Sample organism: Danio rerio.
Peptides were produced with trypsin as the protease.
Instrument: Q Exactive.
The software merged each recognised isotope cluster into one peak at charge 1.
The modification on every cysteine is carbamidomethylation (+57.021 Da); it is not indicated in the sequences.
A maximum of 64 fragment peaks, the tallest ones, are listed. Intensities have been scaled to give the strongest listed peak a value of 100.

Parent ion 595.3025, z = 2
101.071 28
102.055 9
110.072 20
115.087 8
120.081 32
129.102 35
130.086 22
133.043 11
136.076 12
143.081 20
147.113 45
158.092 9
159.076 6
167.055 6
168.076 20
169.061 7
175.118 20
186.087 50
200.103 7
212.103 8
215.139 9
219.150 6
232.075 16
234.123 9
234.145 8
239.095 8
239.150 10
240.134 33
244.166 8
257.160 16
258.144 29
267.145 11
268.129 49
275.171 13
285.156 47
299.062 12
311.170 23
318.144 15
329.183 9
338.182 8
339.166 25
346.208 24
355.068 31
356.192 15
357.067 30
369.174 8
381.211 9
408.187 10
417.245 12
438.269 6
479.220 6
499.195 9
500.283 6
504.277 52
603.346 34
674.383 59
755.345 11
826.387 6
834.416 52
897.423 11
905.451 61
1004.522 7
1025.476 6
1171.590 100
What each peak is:
147.11 y1 +K
275.17 y2 +Q
346.21 y3 +A
417.25 y4 +A
504.28 y5 +S
603.35 y6 +V
674.38 y7 +A
834.42 y8 +C
905.45 y9 +A
1004.52 y10 +V
186.09 b2 +QG
285.16 b3 +V
356.19 b4 +A
129.10 y1-H2O
130.09 y1-NH3
258.14 y2-NH3
329.18 y3-NH3
168.08 b2-H2O
169.06 b2-NH3
267.15 b3-H2O
268.13 b3-NH3
338.18 b4-H2O
339.17 b4-NH3
499.20 b5-NH3
755.35 b8-H2O
826.39 b9-H2O
897.42 b10-H2O
1025.48 b11-H2O
101.07 a1
158.09 a2
257.16 a3
115.09 int AA-CO
143.08 int AA
159.08 int SA
200.10 int AQ
232.08 int AC
133.04 immonium C(cam)
Interpretation: QGVACAVSAAQK (99%)
Mods: only the fixed ones; Error: -1.4 ppm; Intensity explained: 65%; Backbone bonds with an ion: 10 of 11; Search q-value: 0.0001; Protein: Large ribosomal subunit protein uL6 (rpl9, Q6DRM3); Species: Danio rerio